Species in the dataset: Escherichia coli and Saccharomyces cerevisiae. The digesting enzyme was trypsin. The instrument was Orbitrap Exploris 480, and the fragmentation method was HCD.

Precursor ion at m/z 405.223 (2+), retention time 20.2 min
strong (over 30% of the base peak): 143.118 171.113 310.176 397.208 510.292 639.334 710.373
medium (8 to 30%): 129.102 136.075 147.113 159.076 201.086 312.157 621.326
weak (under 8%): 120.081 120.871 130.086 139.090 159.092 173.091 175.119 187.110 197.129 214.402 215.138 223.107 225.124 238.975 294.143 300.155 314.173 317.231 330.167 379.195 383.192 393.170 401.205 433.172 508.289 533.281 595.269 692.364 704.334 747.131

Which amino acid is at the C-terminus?
K, that is, lysine.

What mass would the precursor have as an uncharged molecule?
Result 808.431 Da; calc: (m/z − 1.00728) × 2.

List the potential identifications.
1. VAEISYK | confident, 99%

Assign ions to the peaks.
* 147.113 = y1
* 310.176 = y2
* 397.208 = y3
* 510.292 = y4
* 639.334 = y5
* 710.373 = y6
* 171.113 = b2
* 300.155 = b3
* 129.102 = y1-H2O
* 130.086 = y1-NH3
* 379.195 = y3-H2O
* 621.326 = y5-H2O
* 692.364 = y6-H2O
* 143.118 = a2
* 173.091 = int AE-CO
* 201.086 = int AE
* 312.157 = int EIS-H2O
* 314.173 = int AEI
* 330.167 = int EIS
* 401.205 = int AEIS
* 136.075 = immonium Y

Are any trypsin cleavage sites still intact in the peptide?
No, none.

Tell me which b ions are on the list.
b2 and b3.